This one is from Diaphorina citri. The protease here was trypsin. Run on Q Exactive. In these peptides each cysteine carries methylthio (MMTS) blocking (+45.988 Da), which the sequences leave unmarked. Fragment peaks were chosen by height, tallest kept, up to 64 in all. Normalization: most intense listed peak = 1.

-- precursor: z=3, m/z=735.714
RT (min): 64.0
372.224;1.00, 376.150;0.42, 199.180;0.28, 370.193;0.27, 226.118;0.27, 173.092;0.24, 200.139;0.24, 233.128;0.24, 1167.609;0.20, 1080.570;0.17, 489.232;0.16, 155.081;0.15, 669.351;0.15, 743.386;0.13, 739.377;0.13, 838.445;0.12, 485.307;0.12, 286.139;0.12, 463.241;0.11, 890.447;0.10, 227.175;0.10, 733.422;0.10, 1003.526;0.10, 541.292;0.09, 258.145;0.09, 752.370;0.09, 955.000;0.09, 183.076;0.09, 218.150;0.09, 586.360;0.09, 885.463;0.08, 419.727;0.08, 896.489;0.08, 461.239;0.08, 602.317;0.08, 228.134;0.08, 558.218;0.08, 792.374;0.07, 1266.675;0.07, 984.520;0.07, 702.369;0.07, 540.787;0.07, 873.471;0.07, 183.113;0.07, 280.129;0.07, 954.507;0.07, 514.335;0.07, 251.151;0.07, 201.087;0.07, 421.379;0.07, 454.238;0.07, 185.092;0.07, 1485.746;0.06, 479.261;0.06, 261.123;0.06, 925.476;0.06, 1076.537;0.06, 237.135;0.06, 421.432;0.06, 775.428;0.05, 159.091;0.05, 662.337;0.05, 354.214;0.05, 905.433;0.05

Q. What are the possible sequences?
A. EAPYDIIHVSPSYFTIPQK - confident, 99%

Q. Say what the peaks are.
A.
y3	372.224
y4	485.307
y5	586.360
y6	733.422
y7	896.489
y9	1080.570
y9 2+	540.787
y10	1167.609
y11	1266.675
y12 2+	702.369
y16 2+	954.507
b2	201.087
y2-NH3	258.145
y3-H2O	354.214
b2-H2O	183.076
b3-H2O	280.129
b5-H2O	558.218
a2	173.092
int. PYD	376.150
int. DIIH	479.261
int. PYDI	489.232
int. PYDII	602.317
int. PYDIIH	739.377
y9 2+ 13C	541.292

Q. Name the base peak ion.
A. m/z 372.224 corresponds to y3, i.e. the last 3 residues (PQK), charge 1+.